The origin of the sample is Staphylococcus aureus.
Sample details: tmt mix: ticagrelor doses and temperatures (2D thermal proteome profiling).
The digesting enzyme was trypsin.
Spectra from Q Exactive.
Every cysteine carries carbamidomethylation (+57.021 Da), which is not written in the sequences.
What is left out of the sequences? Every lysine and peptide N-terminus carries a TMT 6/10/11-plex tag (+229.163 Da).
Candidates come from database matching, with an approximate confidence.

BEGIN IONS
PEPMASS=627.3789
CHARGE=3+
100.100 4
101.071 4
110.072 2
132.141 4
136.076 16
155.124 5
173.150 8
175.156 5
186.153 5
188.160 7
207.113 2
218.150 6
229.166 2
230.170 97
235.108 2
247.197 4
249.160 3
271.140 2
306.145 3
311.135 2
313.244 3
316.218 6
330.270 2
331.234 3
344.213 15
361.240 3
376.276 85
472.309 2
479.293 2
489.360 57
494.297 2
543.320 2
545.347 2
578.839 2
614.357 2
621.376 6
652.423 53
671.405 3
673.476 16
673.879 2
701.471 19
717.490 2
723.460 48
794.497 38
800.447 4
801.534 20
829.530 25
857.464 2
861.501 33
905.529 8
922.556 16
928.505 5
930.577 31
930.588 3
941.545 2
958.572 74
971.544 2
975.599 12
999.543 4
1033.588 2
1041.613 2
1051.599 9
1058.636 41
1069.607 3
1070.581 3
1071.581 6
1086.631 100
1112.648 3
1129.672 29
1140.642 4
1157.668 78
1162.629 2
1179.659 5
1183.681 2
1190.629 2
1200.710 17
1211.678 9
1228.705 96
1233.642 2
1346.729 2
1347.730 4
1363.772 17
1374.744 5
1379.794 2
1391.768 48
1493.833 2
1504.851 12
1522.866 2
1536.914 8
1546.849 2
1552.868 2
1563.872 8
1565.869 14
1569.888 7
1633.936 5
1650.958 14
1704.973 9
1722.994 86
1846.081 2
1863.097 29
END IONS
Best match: NKQEQAAYIK
Confidence: 0.99
Mods: only the fixed ones; Chemical formula: C76[13C]12H145N18[15N]3O23; Mass error: +0.7 ppm; Explained intensity: 76%; Bond coverage: 9 of 9; Observed mass: 1879.115 Da; Order taken from the database: none
Annotation: {"376.28": "y1", "489.36": "y2", "652.42": "y3", "723.46": "y4", "794.50": "y5", "922.56": "y6", "1051.60": "y7", "1179.66": "y8", "1536.91": "y9", "344.21": "b1", "701.47": "b2", "829.53": "b3", "958.57": "b4", "1086.63": "b5", "1157.67": "b6", "1228.71": "b7", "1391.77": "b8", "1504.85": "b9", "905.53": "y6-NH3", "1033.59": "y7-H2O", "1162.63": "y8-NH3", "941.55": "b4-NH3", "1069.61": "b5-NH3", "1140.64": "b6-NH3", "1211.68": "b7-NH3", "1374.74": "b8-NH3", "316.22": "a1", "673.48": "a2", "801.53": "a3", "930.58": "a4", "1058.64": "a5", "1129.67": "a6", "1200.71": "a7", "1363.77": "a8", "621.38": "precursor-H2O^3+", "207.11": "internal AY-CO", "235.11": "internal AY", "271.14": "internal QAA", "306.15": "internal AAY", "101.07": "immonium Q", "136.08": "immonium Y", "230.17": "intact tag"}